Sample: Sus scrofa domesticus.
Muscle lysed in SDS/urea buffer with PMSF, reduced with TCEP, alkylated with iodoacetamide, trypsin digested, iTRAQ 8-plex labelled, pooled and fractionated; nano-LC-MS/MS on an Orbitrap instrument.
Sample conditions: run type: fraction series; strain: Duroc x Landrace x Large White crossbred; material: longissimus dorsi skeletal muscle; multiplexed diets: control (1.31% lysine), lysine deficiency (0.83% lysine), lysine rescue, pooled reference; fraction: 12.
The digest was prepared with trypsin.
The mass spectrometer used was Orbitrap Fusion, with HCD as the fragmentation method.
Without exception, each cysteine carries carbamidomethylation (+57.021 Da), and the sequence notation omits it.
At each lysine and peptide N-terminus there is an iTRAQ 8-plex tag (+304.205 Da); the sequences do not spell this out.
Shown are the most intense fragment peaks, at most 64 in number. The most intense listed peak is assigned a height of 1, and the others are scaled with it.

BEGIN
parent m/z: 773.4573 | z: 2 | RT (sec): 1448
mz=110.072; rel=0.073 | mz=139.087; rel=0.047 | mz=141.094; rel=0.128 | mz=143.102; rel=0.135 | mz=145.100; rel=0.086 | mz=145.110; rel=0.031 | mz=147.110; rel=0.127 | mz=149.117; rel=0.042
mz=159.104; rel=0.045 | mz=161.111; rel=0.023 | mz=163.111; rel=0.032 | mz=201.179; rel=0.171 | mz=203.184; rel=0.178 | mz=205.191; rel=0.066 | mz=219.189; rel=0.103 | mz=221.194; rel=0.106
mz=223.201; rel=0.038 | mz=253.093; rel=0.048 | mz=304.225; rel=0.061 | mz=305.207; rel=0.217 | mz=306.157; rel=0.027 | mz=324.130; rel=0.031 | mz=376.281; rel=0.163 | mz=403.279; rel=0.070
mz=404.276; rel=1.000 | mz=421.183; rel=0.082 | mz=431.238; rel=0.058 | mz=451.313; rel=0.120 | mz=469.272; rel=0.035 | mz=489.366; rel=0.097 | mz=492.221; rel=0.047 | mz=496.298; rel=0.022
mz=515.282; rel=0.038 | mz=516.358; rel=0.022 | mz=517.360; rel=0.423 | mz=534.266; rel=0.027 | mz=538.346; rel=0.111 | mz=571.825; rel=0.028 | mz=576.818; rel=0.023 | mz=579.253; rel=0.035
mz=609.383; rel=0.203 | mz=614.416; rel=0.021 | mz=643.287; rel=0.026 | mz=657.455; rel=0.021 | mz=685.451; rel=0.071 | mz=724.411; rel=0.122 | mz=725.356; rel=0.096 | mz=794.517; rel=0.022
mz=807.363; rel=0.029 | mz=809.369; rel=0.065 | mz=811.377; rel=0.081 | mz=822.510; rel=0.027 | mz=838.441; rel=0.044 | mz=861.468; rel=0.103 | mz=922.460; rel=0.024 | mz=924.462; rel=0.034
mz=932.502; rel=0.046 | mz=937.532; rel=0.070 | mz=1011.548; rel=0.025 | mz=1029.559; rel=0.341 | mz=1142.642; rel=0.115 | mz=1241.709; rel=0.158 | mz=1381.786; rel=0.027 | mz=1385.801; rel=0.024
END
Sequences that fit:
- VLPAHDASK, 99%
Calculated monoisotopic mass: 1544.9136 Da
Matched intensity: 59%
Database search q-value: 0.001
Measured neutral mass: 1544.900 Da
Order not shown by the fragments: none
Ions assigned:
- 110.072: Imm-H
- 253.093: internal-HD
- 306.157: internal-PAH
- 324.130: internal-AHD
- 376.281: a1
- 404.276: b1
- 421.183: internal-PAHD
- 431.238: y5^2
- 451.313: y1
- 469.272: b6^2
- 489.366: a2
- 515.282: y7^2
- 517.360: b2
- 538.346: y2
- 571.825: y8^2
- 579.253: internal-PAHDAS
- 609.383: y3
- 614.416: b3
- 657.455: a4
- 685.451: b4
- 724.411: y4
- 794.517: a5
- 822.510: b5
- 861.468: y5
- 932.502: y6
- 937.532: b6
- 1011.548: y7-H2O
- 1029.559: y7
- 1142.642: y8